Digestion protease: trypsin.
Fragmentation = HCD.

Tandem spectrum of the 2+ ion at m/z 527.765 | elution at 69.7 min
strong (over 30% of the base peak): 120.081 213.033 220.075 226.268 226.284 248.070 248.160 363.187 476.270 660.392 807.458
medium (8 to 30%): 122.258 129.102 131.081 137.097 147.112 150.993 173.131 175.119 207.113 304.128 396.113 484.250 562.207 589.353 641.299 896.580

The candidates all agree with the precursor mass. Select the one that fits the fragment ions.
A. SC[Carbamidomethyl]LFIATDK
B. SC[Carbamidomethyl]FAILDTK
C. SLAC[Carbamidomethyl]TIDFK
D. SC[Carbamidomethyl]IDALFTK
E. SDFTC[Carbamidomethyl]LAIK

Answer: B
The counts of b and y ions that match are 5 for A, 9 for B, 2 for C, 5 for D and 2 for E.

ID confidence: 99%
Annotation: 120.081 imm(F), 129.102 y1-H2O, 147.112 y1, 220.075 a2, 248.070 b2, 248.160 y2, 363.187 y3, 476.270 y4, 484.250 y8++, 589.353 y5, 660.392 y6, 807.458 y7